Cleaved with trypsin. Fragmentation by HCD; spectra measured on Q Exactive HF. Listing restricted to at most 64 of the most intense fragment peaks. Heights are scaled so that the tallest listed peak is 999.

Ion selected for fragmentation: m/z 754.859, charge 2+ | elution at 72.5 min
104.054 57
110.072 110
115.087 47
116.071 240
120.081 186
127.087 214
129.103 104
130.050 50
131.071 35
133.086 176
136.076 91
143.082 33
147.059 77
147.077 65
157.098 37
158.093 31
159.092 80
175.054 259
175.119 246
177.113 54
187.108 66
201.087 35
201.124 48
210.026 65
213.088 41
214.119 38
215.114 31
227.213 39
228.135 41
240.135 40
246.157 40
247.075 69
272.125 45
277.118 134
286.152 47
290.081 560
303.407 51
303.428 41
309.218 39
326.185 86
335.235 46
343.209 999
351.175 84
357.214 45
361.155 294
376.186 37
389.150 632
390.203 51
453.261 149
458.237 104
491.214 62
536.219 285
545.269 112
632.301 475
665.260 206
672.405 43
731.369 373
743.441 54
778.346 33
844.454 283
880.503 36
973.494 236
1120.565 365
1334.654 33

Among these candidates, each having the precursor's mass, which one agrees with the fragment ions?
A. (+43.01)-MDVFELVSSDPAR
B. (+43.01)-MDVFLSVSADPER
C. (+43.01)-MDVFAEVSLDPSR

Result: A, (+43.01)-MDVFELVSSDPAR. Matches (b and y ions) = 17 for A, 8 for B and 8 for C.

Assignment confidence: probable, 90%
Labelled peaks:
343.209	y_3
389.150	b_3
290.081	b_2
632.301	y_6
731.369	y_7
1120.565	y_10
361.155	a_3
536.219	b_4
844.454	y_8
175.054	b_1
175.119	y_1
973.494	y_9
665.260	b_5
120.081	imm(F)
277.118	internal-FE
545.269	y_5
458.237	y_4
326.185	y_3-NH3
147.059	a_1
187.108	internal-VS
491.214	internal-DVFE
104.054	imm(M)
390.203	internal-FEL
213.088	internal-DP
246.157	y_2
376.186	internal-VFE
778.346	b_6
1334.654	y_12
158.093	y_1-NH3